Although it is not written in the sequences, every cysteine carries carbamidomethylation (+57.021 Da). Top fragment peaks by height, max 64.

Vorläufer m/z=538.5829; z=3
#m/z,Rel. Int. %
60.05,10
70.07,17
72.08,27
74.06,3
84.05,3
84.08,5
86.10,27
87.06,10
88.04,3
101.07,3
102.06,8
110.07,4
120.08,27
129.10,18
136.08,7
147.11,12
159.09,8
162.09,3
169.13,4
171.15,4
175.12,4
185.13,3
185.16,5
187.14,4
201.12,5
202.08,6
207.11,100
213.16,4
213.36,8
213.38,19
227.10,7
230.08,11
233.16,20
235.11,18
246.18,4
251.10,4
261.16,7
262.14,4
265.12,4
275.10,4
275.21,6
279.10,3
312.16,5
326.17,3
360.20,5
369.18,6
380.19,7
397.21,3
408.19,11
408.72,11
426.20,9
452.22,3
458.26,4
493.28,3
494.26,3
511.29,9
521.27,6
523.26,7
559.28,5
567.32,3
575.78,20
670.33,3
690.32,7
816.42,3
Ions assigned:
147.11,y1+
74.06,y1++
275.21,y2+
567.32,y4+
575.78,y9++
690.32,y11++
235.11,b2+
129.10,y1-H2O+
60.05,a1+
207.11,a2+
202.08,internal-ND-CO
227.10,internal-PE
230.08,internal-ND
326.17,internal-PEV
70.07,immonium P
72.08,immonium V
84.05,immonium E-H2O
84.08,immonium K-NH3
87.06,immonium N
88.04,immonium D
102.06,immonium E
120.08,immonium F
136.08,immonium Y
Candidate sequences:
1) SFNDPEVEEYEKK (90%)
Modified residues: none | Calculated monoisotopic mass: 1612.7257 Da | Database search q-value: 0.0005 | Order not shown by the fragments: S1-F2, N3-D4, P5-E9, Y10-E11

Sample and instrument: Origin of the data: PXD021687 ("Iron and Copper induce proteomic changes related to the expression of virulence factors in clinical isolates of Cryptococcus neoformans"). Taxon: Cryptococcus neoformans VNI. Conditions of this sample: strain: clinical isolate 2807 (VNI); material: cytoplasmic protein extract of yeast cells; medium: minimal medium. Digestion protease: trypsin. Spectra were acquired on Q Exactive HF.